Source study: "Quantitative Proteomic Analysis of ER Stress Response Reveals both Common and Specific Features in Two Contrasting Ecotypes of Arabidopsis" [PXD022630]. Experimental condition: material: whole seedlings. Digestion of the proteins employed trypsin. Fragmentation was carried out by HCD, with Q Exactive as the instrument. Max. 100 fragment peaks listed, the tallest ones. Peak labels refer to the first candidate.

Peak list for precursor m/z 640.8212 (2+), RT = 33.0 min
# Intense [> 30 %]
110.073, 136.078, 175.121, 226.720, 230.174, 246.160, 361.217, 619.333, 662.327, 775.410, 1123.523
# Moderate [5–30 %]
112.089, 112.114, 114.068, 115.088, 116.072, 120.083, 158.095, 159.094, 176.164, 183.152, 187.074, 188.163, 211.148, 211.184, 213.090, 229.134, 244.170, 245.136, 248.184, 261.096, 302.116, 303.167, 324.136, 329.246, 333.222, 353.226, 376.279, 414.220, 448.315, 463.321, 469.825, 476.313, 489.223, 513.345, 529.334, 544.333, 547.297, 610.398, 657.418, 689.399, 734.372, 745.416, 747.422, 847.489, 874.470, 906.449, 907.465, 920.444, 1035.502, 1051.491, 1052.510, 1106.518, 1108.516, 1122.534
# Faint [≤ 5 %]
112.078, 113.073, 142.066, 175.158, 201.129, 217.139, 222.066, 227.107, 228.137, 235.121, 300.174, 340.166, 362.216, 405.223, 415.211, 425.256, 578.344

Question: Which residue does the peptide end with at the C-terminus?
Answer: R (arginine).

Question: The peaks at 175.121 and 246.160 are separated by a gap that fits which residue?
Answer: gap=71.039; residue=alanine (A); residue mass=71.037

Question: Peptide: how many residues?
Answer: Number of residues: 8.

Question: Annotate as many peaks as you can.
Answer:
ion	m/z
y1+	175.121
y2+	246.160
y5+	619.333
y7+	920.444
b1+	361.217
b2+	547.297
b3+	662.327
b4+	775.410
b5+	906.449
b6+	1035.502
y1-NH3+	158.095
y2-NH3+	229.134
y4-NH3+	489.223
a1+	333.222
a4+	747.422
int(LM-CO)	217.139
int(LM)	245.136
int(ME)	261.096
int(WD)	302.116
immonium R-NH3	112.089
immonium W	159.094
intact tag	230.174
b1+ M+1	362.216
b5+ M+1	907.465

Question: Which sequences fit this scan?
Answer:
  [+229.1629]-MWDLMEAR (0.90)

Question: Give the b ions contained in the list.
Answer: b1, b2, b3, b4, b5 and b6.